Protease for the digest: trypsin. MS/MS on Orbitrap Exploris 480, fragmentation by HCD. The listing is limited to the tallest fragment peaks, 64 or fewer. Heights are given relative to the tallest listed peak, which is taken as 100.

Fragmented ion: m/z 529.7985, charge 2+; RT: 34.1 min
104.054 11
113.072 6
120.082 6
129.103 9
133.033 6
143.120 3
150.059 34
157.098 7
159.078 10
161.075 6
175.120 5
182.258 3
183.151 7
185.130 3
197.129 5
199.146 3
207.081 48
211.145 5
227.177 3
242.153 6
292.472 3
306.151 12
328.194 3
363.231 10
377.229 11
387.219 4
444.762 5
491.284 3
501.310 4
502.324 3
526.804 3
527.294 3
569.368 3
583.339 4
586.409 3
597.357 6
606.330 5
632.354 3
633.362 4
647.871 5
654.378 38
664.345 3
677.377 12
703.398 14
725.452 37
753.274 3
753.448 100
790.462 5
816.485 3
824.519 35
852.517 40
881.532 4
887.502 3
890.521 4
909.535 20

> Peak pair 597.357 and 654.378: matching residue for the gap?
A residue mass of 57.021, that of glycine (G), matches the observed gap of 57.021.

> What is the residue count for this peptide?
Residues: 10.

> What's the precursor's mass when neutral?
A neutral mass of 1057.582 Da follows from (m/z − 1.00728) × 2.

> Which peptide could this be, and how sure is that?
MRVPLGVVGM
Certainty: almost certain, 99%

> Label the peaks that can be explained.
104.054 imm(M) | 129.103 internal GV-CO | 150.059 y1 | 157.098 internal GV | 183.151 internal PL-CO | 197.129 internal VP | 199.146 internal VV | 207.081 y2 | 211.145 internal PL | 306.151 y3 | 377.229 b7++ | 387.219 b3 | 597.357 b5 | 654.378 b6 | 725.452 a7 | 753.448 b7 | 824.519 a8 | 852.517 b8 | 909.535 b9

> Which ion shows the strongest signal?
The m/z 753.448 peak is b7, meaning the first 7 residues (MRVPLGV), charge 1+.

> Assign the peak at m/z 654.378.
m/z 654.378: b6, the first 6 residues (MRVPLG), charge 1+.

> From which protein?
Gamma-glutamyl phosphate reductase (proA, A0A1M6FHS5, Desulfofundulus thermosubterraneus), residues 115 to 124.